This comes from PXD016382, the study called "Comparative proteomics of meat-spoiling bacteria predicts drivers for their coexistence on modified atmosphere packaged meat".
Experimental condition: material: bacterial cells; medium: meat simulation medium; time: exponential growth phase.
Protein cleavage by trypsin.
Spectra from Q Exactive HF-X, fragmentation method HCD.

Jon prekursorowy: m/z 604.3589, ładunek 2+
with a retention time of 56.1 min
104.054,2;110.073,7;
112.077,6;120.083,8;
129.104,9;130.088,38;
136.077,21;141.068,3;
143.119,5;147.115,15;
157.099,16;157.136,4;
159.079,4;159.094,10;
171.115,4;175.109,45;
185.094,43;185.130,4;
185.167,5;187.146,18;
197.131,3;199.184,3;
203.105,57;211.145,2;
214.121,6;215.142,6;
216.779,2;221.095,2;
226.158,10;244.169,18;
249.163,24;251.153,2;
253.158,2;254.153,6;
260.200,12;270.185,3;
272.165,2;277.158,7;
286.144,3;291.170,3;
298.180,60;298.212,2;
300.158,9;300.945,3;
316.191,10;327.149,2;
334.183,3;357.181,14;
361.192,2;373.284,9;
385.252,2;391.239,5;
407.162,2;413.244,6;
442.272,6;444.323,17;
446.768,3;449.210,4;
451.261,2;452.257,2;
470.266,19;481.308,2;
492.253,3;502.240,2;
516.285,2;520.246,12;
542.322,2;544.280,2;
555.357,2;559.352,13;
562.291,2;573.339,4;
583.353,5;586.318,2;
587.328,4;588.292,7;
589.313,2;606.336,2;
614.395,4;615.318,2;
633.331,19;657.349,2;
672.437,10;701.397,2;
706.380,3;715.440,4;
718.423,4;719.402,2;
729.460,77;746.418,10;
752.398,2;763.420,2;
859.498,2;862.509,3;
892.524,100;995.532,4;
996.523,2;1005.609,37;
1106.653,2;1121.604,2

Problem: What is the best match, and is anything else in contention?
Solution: TTIYGIDALIK [99%]

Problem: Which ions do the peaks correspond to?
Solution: y8 892.52, y7 729.46, b3-H2O 298.18, b2 203.11, a2 175.11, b2-H2O 185.09, y1-NH3 130.09, y9 1005.61, IY-CO internal 249.16, Y immonium 136.08, TI-CO internal 187.15, y4 444.32, y1 147.12, GIDA internal 357.18, y5 559.35, y2 260.20, b3 316.19, y6 672.44, y3 373.28, IDA internal 300.16, y1-H2O 129.10, IY internal 277.16, TI internal 215.14, IDAL internal 413.24, GI-CO internal 143.12, YGID internal 449.21, AL internal 185.13, AL-CO internal 157.14, GI internal 171.12, IYG internal 334.18, y8^2+ 446.77, GID internal 286.14, TI-H2O internal 197.13, YG internal 221.10, y5-NH3 542.32, y10 1106.65

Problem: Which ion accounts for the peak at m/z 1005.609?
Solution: The ion observed at m/z 1005.609 is y9. It represents the last 9 residues (IYGIDALIK), charge 1+.

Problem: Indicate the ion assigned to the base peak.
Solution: The m/z 892.524 peak is y8, meaning the last 8 residues (YGIDALIK), charge 1+.

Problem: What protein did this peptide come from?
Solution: 2-succinyl-5-enolpyruvyl-6-hydroxy-3-cyclohexene-1-carboxylate synthase (menD, A0AB35FZZ4, Leuconostoc gelidum), residues 254 to 264.

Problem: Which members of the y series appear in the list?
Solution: y1, y2, y3, y4, y5, y6, y7, y8, y9 and y10.